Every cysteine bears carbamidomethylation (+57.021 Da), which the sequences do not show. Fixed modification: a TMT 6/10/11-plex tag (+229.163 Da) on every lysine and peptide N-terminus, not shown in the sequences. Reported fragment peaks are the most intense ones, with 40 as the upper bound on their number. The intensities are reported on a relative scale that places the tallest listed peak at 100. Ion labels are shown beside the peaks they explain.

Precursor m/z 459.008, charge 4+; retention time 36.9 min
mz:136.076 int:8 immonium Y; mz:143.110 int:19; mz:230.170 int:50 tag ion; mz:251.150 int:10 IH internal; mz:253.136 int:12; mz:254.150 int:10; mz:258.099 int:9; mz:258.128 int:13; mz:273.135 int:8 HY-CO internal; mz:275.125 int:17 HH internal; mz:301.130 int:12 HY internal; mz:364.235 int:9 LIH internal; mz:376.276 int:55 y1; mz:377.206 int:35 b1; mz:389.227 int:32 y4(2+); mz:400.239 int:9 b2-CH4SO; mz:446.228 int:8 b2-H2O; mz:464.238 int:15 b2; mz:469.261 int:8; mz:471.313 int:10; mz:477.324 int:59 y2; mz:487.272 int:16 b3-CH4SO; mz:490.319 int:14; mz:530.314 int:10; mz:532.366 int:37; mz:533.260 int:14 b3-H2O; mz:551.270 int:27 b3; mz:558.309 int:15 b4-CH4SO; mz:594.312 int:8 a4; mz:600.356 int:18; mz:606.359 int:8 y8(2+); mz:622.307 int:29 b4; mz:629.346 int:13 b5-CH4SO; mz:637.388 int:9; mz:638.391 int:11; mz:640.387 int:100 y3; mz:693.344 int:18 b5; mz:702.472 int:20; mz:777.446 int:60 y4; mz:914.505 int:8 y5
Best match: M[Oxidation]SSAALIHHYTK, high
Theoretical neutral mass: 1832.0020 Da | Intensity explained: 76% | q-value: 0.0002 | Source protein: 4-hydroxy-2-oxoglutarate aldolase, mitochondrial (Hoga1, Q9DCU9) | Precursor neutral mass: 1832.003 Da | Residues the ladder does not order: none

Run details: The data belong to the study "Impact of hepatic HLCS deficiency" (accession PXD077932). Sample origin: Mus musculus. The sample: run type: fraction series; material: liver; genotype: Hlcs floxed; time: 24 h fasted; tmt mix: eGFP-injected control and iCre-injected Hlcs liver knockout; fraction: 7. The digest was prepared with trypsin. The fragmentation method was HCD, and the measurements were made on Orbitrap Fusion Lumos.